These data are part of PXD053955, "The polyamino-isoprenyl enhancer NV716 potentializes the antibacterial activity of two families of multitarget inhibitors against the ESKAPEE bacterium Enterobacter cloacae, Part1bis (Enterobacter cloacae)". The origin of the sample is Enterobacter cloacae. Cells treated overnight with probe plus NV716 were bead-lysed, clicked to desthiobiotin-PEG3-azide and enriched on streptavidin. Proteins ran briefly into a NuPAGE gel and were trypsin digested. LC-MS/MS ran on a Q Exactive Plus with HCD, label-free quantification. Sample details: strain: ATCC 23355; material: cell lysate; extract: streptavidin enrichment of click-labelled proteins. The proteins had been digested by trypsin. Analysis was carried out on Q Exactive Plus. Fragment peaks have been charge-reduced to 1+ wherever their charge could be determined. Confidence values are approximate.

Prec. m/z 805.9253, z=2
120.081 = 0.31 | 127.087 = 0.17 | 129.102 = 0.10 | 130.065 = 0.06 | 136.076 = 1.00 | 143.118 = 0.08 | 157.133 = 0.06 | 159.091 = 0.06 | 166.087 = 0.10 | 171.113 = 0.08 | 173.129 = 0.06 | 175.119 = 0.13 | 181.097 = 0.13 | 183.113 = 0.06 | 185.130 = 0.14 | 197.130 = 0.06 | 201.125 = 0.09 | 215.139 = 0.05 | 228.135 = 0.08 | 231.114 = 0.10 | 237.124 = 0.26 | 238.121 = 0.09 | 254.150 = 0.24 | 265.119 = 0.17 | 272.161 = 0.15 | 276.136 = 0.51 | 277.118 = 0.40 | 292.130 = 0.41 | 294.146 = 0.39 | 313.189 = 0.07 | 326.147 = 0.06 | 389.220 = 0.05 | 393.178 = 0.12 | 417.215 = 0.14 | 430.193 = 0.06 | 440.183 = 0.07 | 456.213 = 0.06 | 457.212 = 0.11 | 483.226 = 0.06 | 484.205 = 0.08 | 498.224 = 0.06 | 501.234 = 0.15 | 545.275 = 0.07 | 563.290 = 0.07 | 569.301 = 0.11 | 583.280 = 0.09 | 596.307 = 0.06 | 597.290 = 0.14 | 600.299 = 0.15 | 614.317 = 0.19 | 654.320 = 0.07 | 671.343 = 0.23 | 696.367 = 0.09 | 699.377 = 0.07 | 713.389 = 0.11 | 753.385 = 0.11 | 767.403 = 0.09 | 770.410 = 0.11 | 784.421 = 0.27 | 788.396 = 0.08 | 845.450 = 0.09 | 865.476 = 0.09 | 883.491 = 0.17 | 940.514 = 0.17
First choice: VATDNIVAVGLTYQF
Reliability: 99%
Not ruled out: none close
Matched intensity: 70%
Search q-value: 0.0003
Stretches of unproven order: V1-A2, D4-N5, L11-T12
What each peak is:
- y1, 166.087
- y2, 294.146
- y3, 457.212
- y5, 671.343
- b2, 171.113
- b3, 272.161
- b5, 501.234
- b6, 614.317
- b7, 713.389
- b8, 784.421
- b9, 883.491
- b10, 940.514
- y2-H2O, 276.136
- y2-NH3, 277.118
- y3-NH3, 440.183
- y5-NH3, 654.320
- b3-H2O, 254.150
- b5-H2O, 483.226
- b5-NH3, 484.205
- b6-H2O, 596.307
- b6-NH3, 597.290
- b8-NH3, 767.403
- b9-H2O, 865.476
- a2, 143.118
- int(LT-H2O), 197.130
- int(LT), 215.139
- int(NI), 228.135
- int(TY-CO), 237.124
- int(TY), 265.119
- int(YQ), 292.130
- int(TYQ), 393.178
- immonium F, 120.081
- immonium Y, 136.076